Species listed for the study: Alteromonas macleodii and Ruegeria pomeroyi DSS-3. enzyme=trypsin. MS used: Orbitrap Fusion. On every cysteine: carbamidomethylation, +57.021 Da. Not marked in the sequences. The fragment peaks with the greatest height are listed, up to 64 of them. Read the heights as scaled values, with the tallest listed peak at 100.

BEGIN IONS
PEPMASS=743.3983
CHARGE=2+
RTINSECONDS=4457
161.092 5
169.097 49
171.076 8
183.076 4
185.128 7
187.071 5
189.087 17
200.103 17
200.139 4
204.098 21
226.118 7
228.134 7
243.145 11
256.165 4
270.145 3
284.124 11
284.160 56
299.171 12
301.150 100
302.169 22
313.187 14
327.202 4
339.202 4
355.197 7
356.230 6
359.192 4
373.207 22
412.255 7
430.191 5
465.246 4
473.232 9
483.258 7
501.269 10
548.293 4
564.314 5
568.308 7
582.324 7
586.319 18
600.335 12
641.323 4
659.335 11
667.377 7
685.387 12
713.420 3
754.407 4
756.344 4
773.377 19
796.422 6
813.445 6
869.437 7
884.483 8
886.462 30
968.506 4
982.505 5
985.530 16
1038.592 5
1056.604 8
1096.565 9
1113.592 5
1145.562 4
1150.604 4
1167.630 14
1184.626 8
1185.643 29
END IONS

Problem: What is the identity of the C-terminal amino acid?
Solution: That is asparagine (N).

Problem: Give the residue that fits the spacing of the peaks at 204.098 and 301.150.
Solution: With a residue mass of 97.053, proline (P) matches the gap of 97.052.

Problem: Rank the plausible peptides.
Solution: STIAQVLNKTEPAN - 0.99

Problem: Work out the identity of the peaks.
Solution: 161.092 is a2 | 169.097 is internal PA | 171.076 is b2-H2O | 185.128 is internal IA | 187.071 is y2-NH3 | 189.087 is b2 | 200.103 is internal AQ | 200.139 is internal QV-CO | 204.098 is y2 | 228.134 is internal QV | 243.145 is internal NK | 284.124 is y3-NH3 | 284.160 is b3-H2O | 299.171 is internal AQV | 301.150 is y3 | 302.169 is b3 | 313.187 is internal IAQ | 327.202 is internal VLN | 355.197 is b4-H2O | 356.230 is internal LNK | 359.192 is internal KTE | 373.207 is b4 | 412.255 is internal IAQV | 430.191 is y4 | 473.232 is internal NKTE | 483.258 is b5-H2O | 501.269 is b5 | 548.293 is y10-H2O²⁺ | 582.324 is b6-H2O | 600.335 is b6 | 641.323 is y6-H2O | 659.335 is y6 | 713.420 is b7 | 773.377 is y7 | 869.437 is y8-NH3 | 886.462 is y8 | 968.506 is y9-NH3 | 985.530 is y9 | 1038.592 is b10-H2O | 1056.604 is b10 | 1096.565 is y10-NH3 | 1113.592 is y10 | 1167.630 is b11-H2O | 1184.626 is y11 | 1185.643 is b11

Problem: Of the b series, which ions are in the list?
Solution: b2, b3, b4, b5, b6, b7, b10 and b11.

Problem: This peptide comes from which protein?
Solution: Sec translocon accessory complex subunit YajC (yajC, Q5LR10, Ruegeria pomeroyi), residues 108 to 121.

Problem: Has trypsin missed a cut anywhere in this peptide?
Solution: 1 left uncut: after K9.

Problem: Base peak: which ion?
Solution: m/z 301.150: y3, the last 3 residues (PAN), charge 1+.